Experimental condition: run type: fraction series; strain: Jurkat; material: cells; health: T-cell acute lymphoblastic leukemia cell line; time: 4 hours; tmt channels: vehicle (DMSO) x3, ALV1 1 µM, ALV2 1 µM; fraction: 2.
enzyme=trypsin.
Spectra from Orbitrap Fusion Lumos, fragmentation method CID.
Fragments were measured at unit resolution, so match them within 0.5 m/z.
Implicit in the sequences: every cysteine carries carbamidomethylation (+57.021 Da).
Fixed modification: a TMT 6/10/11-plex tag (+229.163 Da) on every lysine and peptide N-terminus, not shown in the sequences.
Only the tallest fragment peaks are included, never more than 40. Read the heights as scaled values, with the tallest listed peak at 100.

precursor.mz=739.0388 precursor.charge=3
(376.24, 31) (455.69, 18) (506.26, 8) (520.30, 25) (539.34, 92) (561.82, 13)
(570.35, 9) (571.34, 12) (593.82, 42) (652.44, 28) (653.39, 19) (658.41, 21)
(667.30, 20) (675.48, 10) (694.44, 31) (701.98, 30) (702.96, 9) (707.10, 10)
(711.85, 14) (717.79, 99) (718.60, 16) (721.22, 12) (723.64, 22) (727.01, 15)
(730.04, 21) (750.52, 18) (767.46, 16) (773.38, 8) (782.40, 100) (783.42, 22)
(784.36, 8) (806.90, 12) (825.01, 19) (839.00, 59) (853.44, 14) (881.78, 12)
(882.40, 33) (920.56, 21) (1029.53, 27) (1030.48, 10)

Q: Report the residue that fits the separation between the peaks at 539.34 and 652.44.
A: Gap of 113.10 observed, consistent with residue mass 113.08 for leucine or isoleucine (L/I).

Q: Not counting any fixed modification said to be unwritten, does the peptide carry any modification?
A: Yes, it bears oxidation on M8 and formylation on S10.

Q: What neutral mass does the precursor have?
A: A neutral mass of 2214.095 Da follows from (m/z − 1.00728) × 3.

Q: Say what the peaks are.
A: 376.24 y1 | 539.34 y2 | 652.44 y3 | 767.46 y4 | 882.40 y5 | 1029.53 y6 | 571.34 b3 | 658.41 b4 | 455.69 b6++ | 520.30 b7++ | 593.82 b8++ | 667.30 b9++ | 782.40 b11++ | 839.00 b12++ | 920.56 b13++ | 701.98 y9-H2O++ | 773.38 b11-H2O++ | 1030.48 y6 13C

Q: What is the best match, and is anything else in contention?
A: DLISHDEM(ox)FS(fo)DIYK (prob. 0.90)

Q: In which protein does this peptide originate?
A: Translationally-controlled tumor protein (TPT1, P13693), residues 6 to 19.

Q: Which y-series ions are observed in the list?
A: y1, y2, y3, y4, y5 and y6.